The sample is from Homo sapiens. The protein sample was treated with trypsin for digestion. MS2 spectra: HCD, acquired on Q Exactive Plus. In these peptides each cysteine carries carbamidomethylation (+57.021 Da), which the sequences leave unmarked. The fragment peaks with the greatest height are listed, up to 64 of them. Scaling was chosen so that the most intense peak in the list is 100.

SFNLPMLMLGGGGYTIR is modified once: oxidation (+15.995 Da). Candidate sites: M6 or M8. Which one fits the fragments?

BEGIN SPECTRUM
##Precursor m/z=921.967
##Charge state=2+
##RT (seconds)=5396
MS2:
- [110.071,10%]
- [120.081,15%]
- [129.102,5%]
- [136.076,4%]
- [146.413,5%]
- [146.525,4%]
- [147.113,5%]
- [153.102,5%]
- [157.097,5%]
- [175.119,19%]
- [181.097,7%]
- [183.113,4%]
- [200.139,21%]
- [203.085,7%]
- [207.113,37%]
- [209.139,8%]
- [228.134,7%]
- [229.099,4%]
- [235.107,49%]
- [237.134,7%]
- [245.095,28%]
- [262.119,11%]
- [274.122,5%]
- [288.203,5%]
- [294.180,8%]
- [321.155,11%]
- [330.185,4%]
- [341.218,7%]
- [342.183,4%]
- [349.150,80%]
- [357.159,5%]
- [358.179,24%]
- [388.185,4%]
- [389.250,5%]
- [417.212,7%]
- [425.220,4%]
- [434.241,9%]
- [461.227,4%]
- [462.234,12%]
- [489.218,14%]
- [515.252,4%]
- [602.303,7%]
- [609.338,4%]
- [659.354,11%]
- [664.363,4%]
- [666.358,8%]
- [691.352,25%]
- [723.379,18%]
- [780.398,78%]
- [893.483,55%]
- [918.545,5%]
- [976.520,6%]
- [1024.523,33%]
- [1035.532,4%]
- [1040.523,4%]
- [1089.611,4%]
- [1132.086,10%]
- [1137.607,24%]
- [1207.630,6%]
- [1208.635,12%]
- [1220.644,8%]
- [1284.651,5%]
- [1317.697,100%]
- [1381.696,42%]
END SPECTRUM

Supporting ion data: y(10) at 1024.523 and y(11) at 1137.607. Fit: M6, not M8. The peptide is SFNLPM[Oxidation]LMLGGGGYTIR; the site is M6.

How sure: 99%
Labelled peaks: immonium F at 120.08; immonium Y at 136.08; y(1) at 175.12; int(NL-CO) at 200.14; a(2) at 207.11; int(NL) at 228.13; b(2) at 235.11; int(PM[Oxidation]) at 245.10; int(FN) at 262.12; y(2) at 288.20; a(3) at 321.16; b(3) at 349.15; int(LPM[Oxidation]) at 358.18; y(3) at 389.25; a(4) at 434.24; b(4) at 462.23; int(PM[Oxidation]LM) at 489.22; int(PM[Oxidation]LML) at 602.30; y(5) at 609.34; y(13)-CH4SO 2+ at 659.35; y(6) at 666.36; y(13) 2+ at 691.35; y(7) at 723.38; y(8) at 780.40; y(9) at 893.48; y(10) at 1024.52; y(11) at 1137.61; y(12)-CH4SO at 1220.64; y(12) at 1284.65; y(13)-CH4SO at 1317.70; y(13) at 1381.70